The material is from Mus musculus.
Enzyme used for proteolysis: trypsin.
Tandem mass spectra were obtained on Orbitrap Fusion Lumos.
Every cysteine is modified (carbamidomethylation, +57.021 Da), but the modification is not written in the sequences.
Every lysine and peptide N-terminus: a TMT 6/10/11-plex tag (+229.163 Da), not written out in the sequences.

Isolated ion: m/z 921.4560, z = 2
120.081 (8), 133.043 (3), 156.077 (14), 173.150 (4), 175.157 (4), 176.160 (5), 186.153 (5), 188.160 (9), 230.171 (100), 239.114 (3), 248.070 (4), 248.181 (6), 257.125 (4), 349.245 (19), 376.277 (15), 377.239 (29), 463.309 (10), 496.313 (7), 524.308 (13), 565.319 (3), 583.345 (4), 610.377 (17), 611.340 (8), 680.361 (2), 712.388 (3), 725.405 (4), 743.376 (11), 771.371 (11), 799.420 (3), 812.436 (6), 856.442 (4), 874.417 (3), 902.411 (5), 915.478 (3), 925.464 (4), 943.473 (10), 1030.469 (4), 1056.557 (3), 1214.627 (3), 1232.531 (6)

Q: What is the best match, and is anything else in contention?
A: FFSCMQSDFSK
Est. probability: 99%

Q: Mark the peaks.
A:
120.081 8 immonium F
133.043 3 immonium C(cam)
156.077 14 ?
173.150 4 ?
175.157 4 ?
176.160 5 ?
186.153 5 ?
188.160 9 ?
230.171 100 intact tag
239.114 3 ?
248.070 4 internal-SC
248.181 6 ?
257.125 4 ?
349.245 19 a1
376.277 15 y1
377.239 29 b1
463.309 10 y2
496.313 7 a2
524.308 13 b2
565.319 3 ?
583.345 4 a3
610.377 17 y3
611.340 8 b3
680.361 2 ?
712.388 3 ?
725.405 4 y4
743.376 11 a4
771.371 11 b4
799.420 3 ?
812.436 6 y5
856.442 4 ?
874.417 3 a5
902.411 5 b5
915.478 3 ?
925.464 4 ?
943.473 10 ?
1030.469 4 b6
1056.557 3 ?
1214.627 3 ?
1232.531 6 b8